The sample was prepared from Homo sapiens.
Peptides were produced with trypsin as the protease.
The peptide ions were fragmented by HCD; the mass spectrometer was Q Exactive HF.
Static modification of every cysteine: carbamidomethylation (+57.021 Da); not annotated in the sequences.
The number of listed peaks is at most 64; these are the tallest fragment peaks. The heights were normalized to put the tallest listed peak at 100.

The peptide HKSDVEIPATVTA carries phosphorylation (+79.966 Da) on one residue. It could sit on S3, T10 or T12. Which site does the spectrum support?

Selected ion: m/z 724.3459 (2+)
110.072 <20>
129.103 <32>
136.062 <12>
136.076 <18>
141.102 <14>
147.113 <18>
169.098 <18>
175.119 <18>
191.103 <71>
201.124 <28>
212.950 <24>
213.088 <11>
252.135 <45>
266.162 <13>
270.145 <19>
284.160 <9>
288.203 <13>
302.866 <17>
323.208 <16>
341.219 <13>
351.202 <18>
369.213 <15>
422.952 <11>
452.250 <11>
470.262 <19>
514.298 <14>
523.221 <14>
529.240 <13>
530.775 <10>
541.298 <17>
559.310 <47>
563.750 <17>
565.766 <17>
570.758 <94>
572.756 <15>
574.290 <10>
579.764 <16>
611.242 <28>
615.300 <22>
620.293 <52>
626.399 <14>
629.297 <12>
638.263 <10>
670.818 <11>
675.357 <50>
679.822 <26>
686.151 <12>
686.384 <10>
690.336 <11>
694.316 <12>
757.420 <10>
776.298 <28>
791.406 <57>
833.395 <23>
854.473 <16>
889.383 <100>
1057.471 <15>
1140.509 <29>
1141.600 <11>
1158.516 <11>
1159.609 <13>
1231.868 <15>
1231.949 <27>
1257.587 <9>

The modification sits at S3, so the peptide is HKS[Phospho]DVEIPATVTA. Ion evidence (y6 at 559.310, b6 at 776.298 and b7 at 889.383) fits S3, not T10. Looking at y2 at 191.103, y6 at 559.310 and b7 at 889.383, the match is with S3, not with T12.

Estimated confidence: very strong, 99%
Fragment annotation: 110.072 (immonium H), 141.102 (internal PA-CO), 169.098 (internal PA), 191.103 (y2), 201.124 (internal TV), 252.135 (internal PAT-H2O), 266.162 (b2), 270.145 (internal PAT), 369.213 (internal PATV), 470.262 (internal PATVT), 529.240 (b9^2), 530.775 (b10-H3PO4^2), 541.298 (y6-H2O), 559.310 (y6), 570.758 (b10-H2O^2), 579.764 (b10^2), 620.293 (b11-H2O^2), 629.297 (b11^2), 670.818 (b12-H2O^2), 675.357 (prec-H3PO4^2), 679.822 (b12^2), 776.298 (b6), 791.406 (b7-H3PO4), 889.383 (b7), 1057.471 (b9), 1140.509 (b10-H2O), 1158.516 (b10), 1159.609 (b11-H3PO4), 1257.587 (b11)